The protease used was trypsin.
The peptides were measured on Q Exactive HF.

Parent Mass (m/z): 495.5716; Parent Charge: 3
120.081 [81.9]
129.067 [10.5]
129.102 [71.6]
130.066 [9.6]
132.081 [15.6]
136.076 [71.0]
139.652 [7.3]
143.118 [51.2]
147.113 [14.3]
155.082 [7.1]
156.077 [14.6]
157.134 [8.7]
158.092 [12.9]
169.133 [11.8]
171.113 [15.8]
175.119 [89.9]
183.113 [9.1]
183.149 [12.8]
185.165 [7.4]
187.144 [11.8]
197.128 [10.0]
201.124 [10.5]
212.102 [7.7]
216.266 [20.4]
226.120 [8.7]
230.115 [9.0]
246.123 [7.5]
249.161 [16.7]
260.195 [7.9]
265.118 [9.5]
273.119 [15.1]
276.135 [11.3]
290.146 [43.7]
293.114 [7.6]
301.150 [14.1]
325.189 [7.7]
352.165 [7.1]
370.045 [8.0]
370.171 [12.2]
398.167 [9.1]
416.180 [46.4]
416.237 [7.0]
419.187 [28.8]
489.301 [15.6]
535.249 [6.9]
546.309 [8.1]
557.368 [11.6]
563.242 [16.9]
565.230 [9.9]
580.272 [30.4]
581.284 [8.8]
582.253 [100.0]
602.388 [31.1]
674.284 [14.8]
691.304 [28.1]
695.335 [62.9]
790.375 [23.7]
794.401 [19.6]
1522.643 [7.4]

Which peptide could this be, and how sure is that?
KGDDFQVIYEDR
Conf.: 99%
Other contenders: n/a

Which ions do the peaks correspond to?
582.253 [y4] | 175.119 [y1] | 120.081 [imm. F] | 136.076 [imm. Y] | 695.335 [y5] | 416.180 [b4] | 290.146 [y2] | 419.187 [y3] | 691.304 [b6] | 790.375 [b7] | 794.401 [y6] | 563.242 [b5] | 273.119 [y2-17] | 674.284 [b6-17] | 301.150 [b3] | 158.092 [y1-17] | 276.135 [int. FQ] | 565.230 [y4-17] | 265.118 [int. YE-28] | 398.167 [b4-18] | 293.114 [int. YE] | 535.249 [a5]

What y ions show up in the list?
y1, y2, y3, y4, y5 and y6.